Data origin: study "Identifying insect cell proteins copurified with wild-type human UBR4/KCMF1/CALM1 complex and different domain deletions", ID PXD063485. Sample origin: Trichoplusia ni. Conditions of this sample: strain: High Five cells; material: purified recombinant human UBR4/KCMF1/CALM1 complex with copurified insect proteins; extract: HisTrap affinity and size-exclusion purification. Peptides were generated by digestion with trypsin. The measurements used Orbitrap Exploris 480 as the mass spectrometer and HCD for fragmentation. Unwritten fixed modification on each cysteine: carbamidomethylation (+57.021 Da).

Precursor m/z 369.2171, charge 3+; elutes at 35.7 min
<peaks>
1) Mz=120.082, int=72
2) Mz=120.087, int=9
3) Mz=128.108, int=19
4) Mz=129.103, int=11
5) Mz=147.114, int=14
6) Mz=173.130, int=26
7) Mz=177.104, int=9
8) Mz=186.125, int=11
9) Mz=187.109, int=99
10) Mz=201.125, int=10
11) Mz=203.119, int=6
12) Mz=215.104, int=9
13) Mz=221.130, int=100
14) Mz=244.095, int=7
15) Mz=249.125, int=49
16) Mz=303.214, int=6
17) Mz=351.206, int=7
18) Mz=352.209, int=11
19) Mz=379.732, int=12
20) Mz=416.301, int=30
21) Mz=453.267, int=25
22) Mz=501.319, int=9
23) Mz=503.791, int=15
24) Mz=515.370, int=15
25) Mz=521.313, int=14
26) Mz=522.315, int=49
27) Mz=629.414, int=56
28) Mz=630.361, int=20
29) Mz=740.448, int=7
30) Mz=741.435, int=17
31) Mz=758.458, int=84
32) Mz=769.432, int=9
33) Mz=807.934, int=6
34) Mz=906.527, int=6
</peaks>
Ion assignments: 147.114 = y(1); 303.214 = y(2); 416.301 = y(3); 515.370 = y(4); 629.414 = y(5); 758.458 = y(6); 379.732 = y(6)^2; 453.267 = y(7)^2; 503.791 = y(8)^2; 201.125 = b(2); 129.103 = y(1)-H2O; 740.448 = y(6)-H2O; 741.435 = y(6)-NH3; 173.130 = a(2); 221.130 = internal TF-CO; 244.095 = internal EN; 249.125 = internal TF; 120.082 = imm F
Best match: VTFENVLRK
Confidence in the match: secure
Modifications: none
Error: +0.3 ppm
Share of listed intensity explained: 65%
Neutral mass: 1104.629 Da
Order not fixed by the main ion series: none